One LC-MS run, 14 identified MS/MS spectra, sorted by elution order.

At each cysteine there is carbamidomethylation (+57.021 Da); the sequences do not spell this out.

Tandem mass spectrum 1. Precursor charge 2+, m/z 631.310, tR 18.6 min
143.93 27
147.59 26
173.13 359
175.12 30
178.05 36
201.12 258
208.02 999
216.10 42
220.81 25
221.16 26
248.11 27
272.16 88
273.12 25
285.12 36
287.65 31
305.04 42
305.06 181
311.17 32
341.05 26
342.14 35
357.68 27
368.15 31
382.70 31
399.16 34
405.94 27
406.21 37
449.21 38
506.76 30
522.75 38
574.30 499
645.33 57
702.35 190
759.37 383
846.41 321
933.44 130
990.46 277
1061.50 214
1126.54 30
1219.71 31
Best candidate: SLAGSSGGAPASGSR
Confidence: 99%
Runners-up: -
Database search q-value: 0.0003; Order not shown by the fragments: S1-L2, P10-A11, S12-S14
Peak labels: 574.30 = y6+, 759.37 = y9+, 173.13 = a2+, 846.41 = y10+, 990.46 = y12+, 201.12 = b2+, 1061.50 = y13+, 702.35 = y8+, 933.44 = y11+, 272.16 = b3+, 645.33 = y7+, 216.10 = int. AGS, 406.21 = y4+, 311.17 = b4-H2O+, 175.12 = y1+, 273.12 = int. SGGA

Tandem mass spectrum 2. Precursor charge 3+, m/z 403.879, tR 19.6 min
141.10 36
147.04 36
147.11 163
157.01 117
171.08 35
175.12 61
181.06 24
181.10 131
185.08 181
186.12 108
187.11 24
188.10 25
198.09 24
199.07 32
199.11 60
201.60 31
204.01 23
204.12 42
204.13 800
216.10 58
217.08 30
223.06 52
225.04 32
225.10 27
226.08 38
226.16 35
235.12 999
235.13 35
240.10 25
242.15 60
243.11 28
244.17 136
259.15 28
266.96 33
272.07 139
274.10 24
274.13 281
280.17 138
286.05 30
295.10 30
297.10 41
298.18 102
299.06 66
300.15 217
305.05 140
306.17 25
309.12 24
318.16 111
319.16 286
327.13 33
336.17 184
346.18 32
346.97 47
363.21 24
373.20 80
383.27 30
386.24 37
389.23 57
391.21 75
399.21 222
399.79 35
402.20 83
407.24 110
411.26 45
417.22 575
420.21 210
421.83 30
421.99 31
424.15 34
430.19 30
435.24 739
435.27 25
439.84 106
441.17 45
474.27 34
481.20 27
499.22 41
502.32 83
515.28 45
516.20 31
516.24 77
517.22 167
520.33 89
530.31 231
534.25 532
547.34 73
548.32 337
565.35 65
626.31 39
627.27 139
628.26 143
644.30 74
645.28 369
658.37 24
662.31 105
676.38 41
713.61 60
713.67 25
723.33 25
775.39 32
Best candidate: HPTVLQNTDGK
Confidence: 99%
Runners-up: -
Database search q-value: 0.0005; Order not shown by the fragments: H1-P2
Peak labels: 235.12 = b2+, 204.13 = y2+, 435.24 = b4+, 417.22 = b4-H2O+, 534.25 = y5+, 645.28 = y6-NH3+, 548.32 = b5+, 319.16 = y3+, 530.31 = b5-H2O+, 420.21 = y4+, 336.17 = b3+, 517.22 = y5-NH3+, 147.11 = y1+, 280.17 = int. PTV-H2O, 181.10 = int. PT-H2O, 318.16 = b3-H2O+, 407.24 = a4+, 186.12 = y2-H2O+, 662.31 = y6+, 298.18 = int. PTV, 520.33 = a5+, 402.20 = y4-H2O+, 516.24 = y5-H2O+, 644.30 = y6-H2O+, 242.15 = int. LQ, 199.11 = int. PT, 216.10 = int. NT, 411.26 = int. PTVL, 676.38 = b6+, 775.39 = y7+, 199.07 = int. TD-H2O, 201.60 = y4-H2O++, 217.08 = int. TD, 243.11 = int. QN, 188.10 = int. NT-CO, 198.09 = int. NT-H2O, 274.10 = int. TDG, 187.11 = y2-NH3+, 658.37 = b6-H2O+

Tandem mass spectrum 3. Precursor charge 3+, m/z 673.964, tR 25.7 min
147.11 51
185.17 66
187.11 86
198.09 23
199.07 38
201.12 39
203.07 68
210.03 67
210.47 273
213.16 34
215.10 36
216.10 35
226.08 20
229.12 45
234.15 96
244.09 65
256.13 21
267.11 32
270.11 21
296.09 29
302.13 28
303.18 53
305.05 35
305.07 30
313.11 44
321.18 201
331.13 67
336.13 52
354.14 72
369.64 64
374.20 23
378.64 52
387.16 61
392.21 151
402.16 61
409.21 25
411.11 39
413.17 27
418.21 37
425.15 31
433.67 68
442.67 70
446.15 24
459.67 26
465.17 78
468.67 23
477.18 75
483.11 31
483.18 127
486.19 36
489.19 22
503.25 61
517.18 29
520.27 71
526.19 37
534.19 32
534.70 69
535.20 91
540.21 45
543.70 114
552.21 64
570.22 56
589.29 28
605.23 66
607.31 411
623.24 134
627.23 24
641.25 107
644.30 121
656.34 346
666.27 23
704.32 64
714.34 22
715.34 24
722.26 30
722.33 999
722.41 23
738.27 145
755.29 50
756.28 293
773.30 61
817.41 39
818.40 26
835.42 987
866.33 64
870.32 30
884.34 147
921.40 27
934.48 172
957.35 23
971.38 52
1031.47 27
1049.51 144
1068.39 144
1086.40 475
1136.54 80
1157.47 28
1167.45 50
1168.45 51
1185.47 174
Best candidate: ESHESADQSDVIDSQASSK
Confidence: 99%
Runners-up: -
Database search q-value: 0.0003; Order not shown by the fragments: E1-H3
Peak labels: 722.33 = y7+, 835.42 = y8+, 1086.40 = b10+, 607.31 = y6+, 756.28 = b7+, 321.18 = y3+, 1185.47 = b11+, 934.48 = y9+, 392.21 = y4+, 884.34 = b8+, 738.27 = b7-H2O+, 1068.39 = b10-H2O+, 1049.51 = y10+, 623.24 = b6-H2O+, 483.18 = b4+, 543.70 = b10++, 641.25 = b6+, 234.15 = y2+, 535.20 = b10-H2O++ 13C, 187.11 = int. DV-CO, 1136.54 = y11+, 465.17 = b4-H2O+, 477.18 = b9-H2O++, 354.14 = b3+, 520.27 = y5+, 442.67 = b8++, 534.70 = b10-H2O++, 433.67 = b8-H2O++, 203.07 = int. SD, 331.13 = int. DQS, 185.17 = int. VI-CO, 244.09 = int. DQ, 369.64 = b7-H2O++, 866.33 = b8-H2O+, 704.32 = y7-H2O+, 552.21 = b5-H2O+, 503.25 = y5-NH3+, 402.16 = int. SADQ, 570.22 = b5+, 378.64 = b7++, 971.38 = b9+, 336.13 = b3-H2O+, 1168.45 = b11-H2O+ 13C, 147.11 = y1+, 1167.45 = b11-H2O+, 229.12 = int. ID, 313.11 = int. DQS-H2O, 201.12 = int. ID-CO, 817.41 = y8-H2O+, 199.07 = b2-H2O+, 418.21 = y8++, 215.10 = int. DV, 486.19 = b9++, 216.10 = int. QS, 213.16 = int. VI, 267.11 = int. HE, 589.29 = y6-H2O+, 302.13 = int. SDV, 1157.47 = a11+, 409.21 = y8-H2O++, 446.15 = int. DQSD, 198.09 = int. QS-H2O, 374.20 = y4-H2O+

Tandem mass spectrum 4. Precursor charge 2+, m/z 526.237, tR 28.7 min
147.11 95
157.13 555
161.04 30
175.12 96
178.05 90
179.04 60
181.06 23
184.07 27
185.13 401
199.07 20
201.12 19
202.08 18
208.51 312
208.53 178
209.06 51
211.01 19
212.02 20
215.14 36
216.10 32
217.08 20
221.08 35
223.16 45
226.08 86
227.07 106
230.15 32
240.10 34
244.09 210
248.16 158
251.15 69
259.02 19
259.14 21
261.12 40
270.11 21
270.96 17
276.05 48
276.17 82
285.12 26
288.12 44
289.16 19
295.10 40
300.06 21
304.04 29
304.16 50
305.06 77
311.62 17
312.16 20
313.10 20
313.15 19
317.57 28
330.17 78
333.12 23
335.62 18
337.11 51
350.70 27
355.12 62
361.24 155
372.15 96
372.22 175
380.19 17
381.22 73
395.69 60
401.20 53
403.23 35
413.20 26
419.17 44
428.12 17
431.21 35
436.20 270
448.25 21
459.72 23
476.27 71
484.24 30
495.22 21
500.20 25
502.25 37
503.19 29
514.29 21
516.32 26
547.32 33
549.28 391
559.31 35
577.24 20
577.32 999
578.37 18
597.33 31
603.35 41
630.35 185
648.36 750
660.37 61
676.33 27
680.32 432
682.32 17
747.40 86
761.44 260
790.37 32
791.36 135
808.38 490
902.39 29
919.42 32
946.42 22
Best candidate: DQQMLCTR
Confidence: 99%
Runners-up: -
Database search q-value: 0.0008; Order not shown by the fragments: D1-Q2
Peak labels: 808.38 = y6+, 680.32 = y5+, 549.28 = y4+, 436.20 = y3+, 244.09 = b2+, 791.36 = y6-NH3+, 227.07 = b2-NH3+, 372.15 = b3+, 175.12 = y1+, 226.08 = b2-H2O+, 276.17 = y2+, 355.12 = b3-NH3+, 395.69 = y6-H2O++, 419.17 = y3-NH3+, 790.37 = y6-H2O+, 919.42 = y7-NH3+, 216.10 = a2+, 503.19 = b4+, 459.72 = y7-H2O++, 259.14 = y2-NH3+

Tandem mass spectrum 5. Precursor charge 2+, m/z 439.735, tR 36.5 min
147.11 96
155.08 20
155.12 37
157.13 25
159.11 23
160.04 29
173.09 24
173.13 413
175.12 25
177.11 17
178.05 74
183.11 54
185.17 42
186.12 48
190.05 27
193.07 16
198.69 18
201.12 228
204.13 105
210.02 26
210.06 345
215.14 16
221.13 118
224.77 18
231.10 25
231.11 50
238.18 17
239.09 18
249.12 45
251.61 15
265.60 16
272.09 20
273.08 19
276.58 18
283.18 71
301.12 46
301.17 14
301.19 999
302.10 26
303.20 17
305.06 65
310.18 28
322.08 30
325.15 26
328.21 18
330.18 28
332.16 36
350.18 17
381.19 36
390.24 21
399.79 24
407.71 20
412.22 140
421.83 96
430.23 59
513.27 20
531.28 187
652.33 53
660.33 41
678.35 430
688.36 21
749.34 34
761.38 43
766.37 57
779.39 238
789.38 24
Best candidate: VTFTEPGK
Confidence: 99%
Runners-up: -
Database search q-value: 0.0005; Order not shown by the fragments: none
Peak labels: 301.19 = y3+, 678.35 = y6+, 173.13 = a2+, 779.39 = y7+, 201.12 = b2+, 531.28 = y5+, 412.22 = y4-H2O+, 221.13 = int. TF-CO, 204.13 = y2+, 147.11 = y1+, 283.18 = y3-H2O+, 430.23 = y4+, 183.11 = b2-H2O+, 231.11 = int. TF-H2O, 186.12 = y2-H2O+, 249.12 = int. TF, 761.38 = y7-H2O+, 660.33 = y6-H2O+, 381.19 = y7-H2O++, 330.18 = b3-H2O+, 231.10 = int. TE, 513.27 = y5-H2O+, 155.08 = int. PG

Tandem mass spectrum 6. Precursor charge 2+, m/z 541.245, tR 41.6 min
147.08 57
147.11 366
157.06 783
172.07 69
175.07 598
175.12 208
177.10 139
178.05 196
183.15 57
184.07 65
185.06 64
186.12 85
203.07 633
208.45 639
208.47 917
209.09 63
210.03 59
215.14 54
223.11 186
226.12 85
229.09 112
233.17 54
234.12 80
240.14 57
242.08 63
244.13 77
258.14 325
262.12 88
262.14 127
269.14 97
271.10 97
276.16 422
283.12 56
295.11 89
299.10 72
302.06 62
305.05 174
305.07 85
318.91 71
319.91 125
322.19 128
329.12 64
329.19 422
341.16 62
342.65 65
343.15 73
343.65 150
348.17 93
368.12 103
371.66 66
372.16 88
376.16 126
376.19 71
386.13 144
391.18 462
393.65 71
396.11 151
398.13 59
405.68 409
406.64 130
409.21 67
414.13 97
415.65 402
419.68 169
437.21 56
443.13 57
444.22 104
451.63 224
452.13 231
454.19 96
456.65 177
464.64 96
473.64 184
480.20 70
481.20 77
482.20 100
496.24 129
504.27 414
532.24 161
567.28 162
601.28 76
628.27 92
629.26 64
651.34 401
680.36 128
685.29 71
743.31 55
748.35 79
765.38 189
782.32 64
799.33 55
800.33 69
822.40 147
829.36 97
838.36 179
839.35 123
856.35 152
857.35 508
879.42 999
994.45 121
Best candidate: SDGGNFLDEK
Confidence: 99%
Runners-up: -
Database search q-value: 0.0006; Order not shown by the fragments: none
Peak labels: 879.42 = y8+, 203.07 = b2+, 175.07 = a2+, 391.18 = y3+, 276.16 = y2+, 504.27 = y4+, 651.34 = y5+, 147.11 = y1+, 258.14 = y2-H2O+, 765.38 = y6+, 532.24 = precursor-H2O++, 822.40 = y7+, 376.16 = int. GGNF, 994.45 = y9+, 229.09 = int. GGN, 414.13 = b5-NH3+, 748.35 = y6-NH3+, 299.10 = b4-H2O+, 376.19 = int. FLD, 185.06 = b2-H2O+, 242.08 = b3-H2O+

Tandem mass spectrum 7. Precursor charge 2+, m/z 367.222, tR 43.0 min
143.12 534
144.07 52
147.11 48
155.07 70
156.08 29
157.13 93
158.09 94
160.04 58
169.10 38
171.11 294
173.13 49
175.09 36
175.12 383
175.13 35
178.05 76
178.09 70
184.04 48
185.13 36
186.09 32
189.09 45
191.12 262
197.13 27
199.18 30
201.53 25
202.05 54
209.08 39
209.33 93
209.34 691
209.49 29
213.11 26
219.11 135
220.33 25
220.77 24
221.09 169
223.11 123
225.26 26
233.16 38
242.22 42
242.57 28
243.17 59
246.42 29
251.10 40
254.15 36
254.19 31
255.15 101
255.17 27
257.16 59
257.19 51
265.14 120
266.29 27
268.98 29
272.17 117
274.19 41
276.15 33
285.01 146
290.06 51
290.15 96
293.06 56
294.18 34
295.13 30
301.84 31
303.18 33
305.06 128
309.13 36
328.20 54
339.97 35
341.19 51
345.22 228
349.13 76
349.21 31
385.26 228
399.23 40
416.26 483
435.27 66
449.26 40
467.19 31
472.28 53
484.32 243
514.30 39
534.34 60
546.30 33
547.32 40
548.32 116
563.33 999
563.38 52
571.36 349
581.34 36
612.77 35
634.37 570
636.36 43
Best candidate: VAFAAVR
Confidence: 98%
Runners-up: -
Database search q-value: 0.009; Order not shown by the fragments: none
Peak labels: 563.33 = y5+, 634.37 = y6+, 143.12 = a2+, 416.26 = y4+, 175.12 = y1+, 171.11 = b2+, 191.12 = int. AF-CO, 345.22 = y3+, 219.11 = int. AF, 290.15 = int. AFA, 158.09 = y1-NH3+, 257.16 = y2-NH3+, 328.20 = y3-NH3+, 274.19 = y2+, 399.23 = y4-NH3+, 546.30 = y5-NH3+

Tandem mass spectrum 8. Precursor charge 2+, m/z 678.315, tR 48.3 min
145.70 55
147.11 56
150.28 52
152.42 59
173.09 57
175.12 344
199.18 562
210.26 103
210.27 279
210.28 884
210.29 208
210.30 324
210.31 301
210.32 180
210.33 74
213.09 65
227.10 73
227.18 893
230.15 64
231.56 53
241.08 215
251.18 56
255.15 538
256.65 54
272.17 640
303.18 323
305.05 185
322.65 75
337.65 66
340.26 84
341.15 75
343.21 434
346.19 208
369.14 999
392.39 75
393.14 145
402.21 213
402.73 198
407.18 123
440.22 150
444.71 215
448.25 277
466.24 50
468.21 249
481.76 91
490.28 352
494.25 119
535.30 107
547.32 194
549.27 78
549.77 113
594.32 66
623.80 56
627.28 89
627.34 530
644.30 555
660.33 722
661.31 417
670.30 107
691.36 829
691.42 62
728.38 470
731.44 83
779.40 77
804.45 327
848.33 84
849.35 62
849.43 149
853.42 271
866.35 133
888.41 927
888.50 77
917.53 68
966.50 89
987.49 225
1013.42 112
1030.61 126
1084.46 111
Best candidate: (-17.03)-QEQVCTHFAPR
Confidence: 99%
Runners-up: -
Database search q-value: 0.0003; Order not shown by the fragments: Q1-E2
Peak labels: 369.14 = b3+, 888.41 = y7+, 272.17 = y2+, 255.15 = y2-NH3+, 627.34 = y5+, 728.38 = y6+, 343.21 = y3+, 490.28 = y4+, 175.12 = y1+, 468.21 = b4+, 987.49 = y8+, 241.08 = b2+, 444.71 = y7++, 440.22 = a4+, 866.35 = b7+, 494.25 = y8++, 549.77 = y9-NH3++, 1013.42 = b8+, 1084.46 = b9+, 848.33 = b7-H2O+, 549.27 = y9-H2O++, 341.15 = a3+, 213.09 = a2+

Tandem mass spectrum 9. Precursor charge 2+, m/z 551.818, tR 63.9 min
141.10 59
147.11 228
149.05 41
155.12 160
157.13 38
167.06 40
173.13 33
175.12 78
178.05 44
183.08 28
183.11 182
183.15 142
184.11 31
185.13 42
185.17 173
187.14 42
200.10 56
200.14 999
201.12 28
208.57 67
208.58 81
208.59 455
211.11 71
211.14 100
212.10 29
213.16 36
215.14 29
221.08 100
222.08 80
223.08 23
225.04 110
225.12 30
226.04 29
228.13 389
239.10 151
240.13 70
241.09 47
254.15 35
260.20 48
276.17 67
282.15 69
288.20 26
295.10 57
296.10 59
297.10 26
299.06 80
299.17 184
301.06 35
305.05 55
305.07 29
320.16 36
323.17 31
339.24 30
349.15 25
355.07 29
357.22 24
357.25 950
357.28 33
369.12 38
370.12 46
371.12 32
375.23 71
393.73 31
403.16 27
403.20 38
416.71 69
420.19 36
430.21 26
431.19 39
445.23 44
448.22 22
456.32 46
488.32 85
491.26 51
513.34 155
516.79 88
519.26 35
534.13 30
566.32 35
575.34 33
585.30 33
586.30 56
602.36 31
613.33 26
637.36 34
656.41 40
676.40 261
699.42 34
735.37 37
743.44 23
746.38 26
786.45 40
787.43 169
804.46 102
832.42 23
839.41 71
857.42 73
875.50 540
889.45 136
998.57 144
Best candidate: NLAQYGVPIK
Confidence: 99%
Runners-up: -
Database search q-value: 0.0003; Order not shown by the fragments: N1-L2
Peak labels: 200.14 = a2+, 357.25 = y3+, 875.50 = y8+, 228.13 = b2+, 676.40 = y6+, 147.11 = y1+, 299.17 = b3+, 787.43 = y7-NH3+, 513.34 = y5+, 183.15 = int. PI-CO, 804.46 = y7+, 211.14 = int. PI, 211.11 = b2-NH3+, 282.15 = b3-NH3+, 200.10 = int. AQ, 260.20 = y2+, 456.32 = y4+, 185.13 = int. LA, 157.13 = int. LA-CO, 320.16 = int. YGV, 420.19 = int. AQYG, 254.15 = int. GVP, 339.24 = y3-H2O+, 746.38 = b7+, 349.15 = int. QYG, 448.22 = int. QYGV

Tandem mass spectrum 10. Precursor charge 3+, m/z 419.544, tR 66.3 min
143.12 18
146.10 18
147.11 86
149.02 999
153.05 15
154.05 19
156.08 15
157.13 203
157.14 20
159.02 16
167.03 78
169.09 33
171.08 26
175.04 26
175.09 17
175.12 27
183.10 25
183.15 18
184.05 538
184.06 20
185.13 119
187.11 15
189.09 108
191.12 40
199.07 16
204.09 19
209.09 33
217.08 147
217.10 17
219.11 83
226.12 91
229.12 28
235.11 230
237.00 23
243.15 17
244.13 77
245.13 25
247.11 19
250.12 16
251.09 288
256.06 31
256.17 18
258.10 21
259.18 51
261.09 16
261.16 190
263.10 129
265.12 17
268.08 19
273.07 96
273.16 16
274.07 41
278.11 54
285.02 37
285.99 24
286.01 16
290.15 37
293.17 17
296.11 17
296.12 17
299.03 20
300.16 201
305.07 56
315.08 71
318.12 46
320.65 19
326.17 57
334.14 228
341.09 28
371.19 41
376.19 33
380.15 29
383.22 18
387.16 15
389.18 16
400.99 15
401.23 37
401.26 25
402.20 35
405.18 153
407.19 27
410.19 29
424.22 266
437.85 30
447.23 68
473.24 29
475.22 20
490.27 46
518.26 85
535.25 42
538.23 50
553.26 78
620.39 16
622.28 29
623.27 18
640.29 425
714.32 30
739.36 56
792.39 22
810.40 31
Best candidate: ALDFAVSEYNK
Confidence: 99%
Runners-up: -
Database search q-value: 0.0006; Order not shown by the fragments: A1-L2
Peak labels: 640.29 = y5+, 424.22 = y3+, 334.14 = int. DFA, 157.13 = a2+, 300.16 = b3+, 261.16 = y2+, 185.13 = b2+, 147.11 = y1+, 518.26 = b5+, 553.26 = y4+, 244.13 = y2-NH3+, 447.23 = b4+, 739.36 = y6+, 490.27 = a5+, 535.25 = y4-H2O+, 376.19 = int. LDF, 810.40 = y7+, 380.15 = int. SEY, 622.28 = y5-H2O+, 407.19 = y3-NH3+, 792.39 = y7-H2O+, 320.65 = y5++, 623.27 = y5-NH3+, 243.15 = y2-H2O+

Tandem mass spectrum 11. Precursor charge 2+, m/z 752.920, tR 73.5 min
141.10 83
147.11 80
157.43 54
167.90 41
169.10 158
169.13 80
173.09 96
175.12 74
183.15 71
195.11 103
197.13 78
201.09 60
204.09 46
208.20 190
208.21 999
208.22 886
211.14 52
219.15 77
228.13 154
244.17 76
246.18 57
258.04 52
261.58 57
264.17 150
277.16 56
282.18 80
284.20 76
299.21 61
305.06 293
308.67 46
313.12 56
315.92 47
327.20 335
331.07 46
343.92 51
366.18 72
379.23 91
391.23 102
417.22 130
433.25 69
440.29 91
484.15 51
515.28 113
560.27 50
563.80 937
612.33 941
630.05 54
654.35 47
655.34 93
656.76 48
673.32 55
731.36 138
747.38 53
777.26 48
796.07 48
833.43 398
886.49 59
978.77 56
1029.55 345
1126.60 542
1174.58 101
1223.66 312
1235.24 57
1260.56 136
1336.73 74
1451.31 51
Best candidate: APLPPPVPSQFQAR
Confidence: 90%
Runners-up: -
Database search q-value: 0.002; Order not shown by the fragments: A1-P2, P6-V7, P8-A13
Peak labels: 612.33 = y11++, 563.80 = y10++, 1126.60 = y10+, 833.43 = y7+, 1029.55 = y9+, 1223.66 = y11+, 169.10 = b2+, 264.17 = b3-H2O+, 417.22 = y7++, 515.28 = y9++, 195.11 = int. PP, 391.23 = int. PPPV, 379.23 = b4+, 141.10 = a2+, 282.18 = b3+, 169.13 = int. PV-CO, 197.13 = int. PV, 175.12 = y1+, 183.15 = int. PL-CO, 211.14 = int. PL

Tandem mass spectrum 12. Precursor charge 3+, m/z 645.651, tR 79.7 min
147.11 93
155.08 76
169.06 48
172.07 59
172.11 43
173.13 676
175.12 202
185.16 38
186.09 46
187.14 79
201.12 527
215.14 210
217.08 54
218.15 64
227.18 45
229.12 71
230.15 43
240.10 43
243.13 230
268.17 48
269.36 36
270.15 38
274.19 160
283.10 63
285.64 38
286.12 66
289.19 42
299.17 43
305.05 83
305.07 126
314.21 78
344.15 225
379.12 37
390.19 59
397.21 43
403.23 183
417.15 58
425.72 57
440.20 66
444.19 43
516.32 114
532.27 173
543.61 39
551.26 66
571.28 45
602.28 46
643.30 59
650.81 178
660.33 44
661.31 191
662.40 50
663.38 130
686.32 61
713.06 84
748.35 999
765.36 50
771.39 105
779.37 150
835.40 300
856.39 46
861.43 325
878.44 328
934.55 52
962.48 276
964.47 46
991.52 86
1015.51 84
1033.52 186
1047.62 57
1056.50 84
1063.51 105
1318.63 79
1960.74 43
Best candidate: SILESSPGMATLSEEEVR
Confidence: 99%
Runners-up: -
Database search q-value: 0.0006; Order not shown by the fragments: S1-I2, E4-S6, P7-G8
Peak labels: 748.35 = y6+, 173.13 = a2+, 201.12 = b2+, 861.43 = y7+, 962.48 = y8+, 243.13 = int. LE, 215.14 = int. TL, 175.12 = y1+, 661.31 = y5+, 1033.52 = y9+, 403.23 = y3+, 650.81 = y12-H2O++, 532.27 = y4+, 274.19 = y2+, 771.39 = b8+, 1056.50 = b11-H2O+, 1015.51 = y9-H2O+, 187.14 = int. TL-CO, 1318.63 = y12+, 314.21 = b3+, 155.08 = int. PG, 229.12 = int. EV, 286.12 = int. PGM, 643.30 = y5-H2O+, 217.08 = int. ES, 602.28 = y11-H2O++, 227.18 = int. IL

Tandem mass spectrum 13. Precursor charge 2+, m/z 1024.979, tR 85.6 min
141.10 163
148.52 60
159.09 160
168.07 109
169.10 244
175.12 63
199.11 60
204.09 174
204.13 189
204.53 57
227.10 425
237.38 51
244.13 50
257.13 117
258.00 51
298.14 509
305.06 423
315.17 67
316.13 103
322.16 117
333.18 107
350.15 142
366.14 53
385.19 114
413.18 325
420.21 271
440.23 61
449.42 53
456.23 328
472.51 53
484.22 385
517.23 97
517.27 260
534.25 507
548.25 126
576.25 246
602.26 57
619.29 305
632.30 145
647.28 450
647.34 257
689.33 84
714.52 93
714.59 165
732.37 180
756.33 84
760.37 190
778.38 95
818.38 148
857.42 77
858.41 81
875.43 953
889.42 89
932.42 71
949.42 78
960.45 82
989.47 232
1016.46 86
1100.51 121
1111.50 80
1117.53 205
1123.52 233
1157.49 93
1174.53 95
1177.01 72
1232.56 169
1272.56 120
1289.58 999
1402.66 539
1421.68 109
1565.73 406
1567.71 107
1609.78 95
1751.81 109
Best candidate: APEWYIGDQNPMLNSEGK
Confidence: 99%
Runners-up: -
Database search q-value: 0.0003; Order not shown by the fragments: A1-P2, G17-K18
Peak labels: 1289.58 = y12+, 875.43 = y8+, 1402.66 = y13+, 298.14 = b3+, 534.25 = y5+, 647.28 = b5+, 227.10 = int. PE, 1565.73 = y14+, 484.22 = b4+, 456.23 = a4+, 413.18 = int. PEW, 619.29 = a5+, 420.21 = y4+, 647.34 = y6+, 576.25 = int. PEWY, 169.10 = b2+, 989.47 = y9+, 1117.53 = y10+, 760.37 = b6+, 204.13 = y2+, 732.37 = a6+, 1232.56 = y11+, 141.10 = a2+, 159.09 = imm W, 350.15 = int. WY, 1100.51 = y10-NH3+, 1272.56 = y12-NH3+, 322.16 = int. WY-CO, 1751.81 = y15+, 333.18 = y3+, 316.13 = int. EW, 517.23 = y5-NH3+, 1174.53 = b10+, 778.38 = y7+, 1157.49 = b10-NH3+, 1016.46 = precursor-NH3++, 689.33 = int. PEWYI, 858.41 = y8-NH3+, 857.42 = y8-H2O+, 932.42 = b8+, 315.17 = y3-H2O+, 199.11 = int. PE-CO

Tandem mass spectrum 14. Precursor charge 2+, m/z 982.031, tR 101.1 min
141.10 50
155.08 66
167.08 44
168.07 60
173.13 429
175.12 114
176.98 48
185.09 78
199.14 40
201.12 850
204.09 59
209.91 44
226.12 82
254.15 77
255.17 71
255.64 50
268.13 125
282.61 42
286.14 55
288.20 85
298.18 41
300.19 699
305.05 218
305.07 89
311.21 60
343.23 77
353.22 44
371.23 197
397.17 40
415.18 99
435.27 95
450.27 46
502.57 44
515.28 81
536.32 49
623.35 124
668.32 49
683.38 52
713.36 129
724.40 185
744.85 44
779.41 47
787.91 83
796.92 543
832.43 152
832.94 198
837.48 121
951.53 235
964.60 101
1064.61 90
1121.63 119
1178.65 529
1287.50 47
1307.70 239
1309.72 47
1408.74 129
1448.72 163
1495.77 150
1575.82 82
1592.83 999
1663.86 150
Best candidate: TVVAPSTEGGLNLTSTFLR
Confidence: 99%
Runners-up: -
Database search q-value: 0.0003; Order not shown by the fragments: T1-V2
Peak labels: 1592.83 = y15+, 201.12 = b2+, 300.19 = b3+, 796.92 = y15++, 1178.65 = y11+, 173.13 = a2+, 1307.70 = y12+, 951.53 = y8+, 832.94 = y16++ 13C, 371.23 = b4+, 724.40 = y6+, 832.43 = y16++, 1495.77 = y14+, 1663.86 = y16+, 1408.74 = y13+, 268.13 = int. PST-H2O, 623.35 = y5+, 837.48 = y7+, 1121.63 = y10+, 175.12 = y1+, 415.18 = int. PSTE, 435.27 = y3+, 1064.61 = y9+, 288.20 = y2+, 787.91 = y15-H2O++, 185.09 = int. PS, 343.23 = a4+, 286.14 = int. PST, 536.32 = y4+, 450.27 = b5-H2O+, 353.22 = b4-H2O+, 167.08 = int. PS-H2O, 199.14 = int. VV

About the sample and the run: Sample: Mus musculus. Conditions of this sample: material: cerebrospinal fluid. Protease for the digest: trypsin. Measured on Q Exactive HF (HCD).